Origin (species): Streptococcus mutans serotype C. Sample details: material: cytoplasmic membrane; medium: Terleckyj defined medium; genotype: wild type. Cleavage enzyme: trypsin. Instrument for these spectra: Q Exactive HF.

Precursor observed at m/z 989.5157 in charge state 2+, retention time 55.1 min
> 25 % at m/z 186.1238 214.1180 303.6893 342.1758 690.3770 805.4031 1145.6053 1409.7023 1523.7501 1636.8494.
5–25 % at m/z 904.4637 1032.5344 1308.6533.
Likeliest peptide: NVQINTYLQVDSKDNVK
ID confidence: 99%
Modifications: none
Calculated monoisotopic mass: 1977.0167 Da
Precursor mass error: +0.1 ppm
Matched intensity: 86%
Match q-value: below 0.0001
Organism: Streptococcus mutans
Order not fixed by the main ion series: N1-V2, S12-K17
Annotated peaks:
a2: 186.1238
b2: 214.1180
b3: 342.1758
y6: 690.3770
y7: 805.4031
y8: 904.4637
y9: 1032.5344
y10: 1145.6053
y11: 1308.6533
y12: 1409.7023
y13: 1523.7501
y14: 1636.8494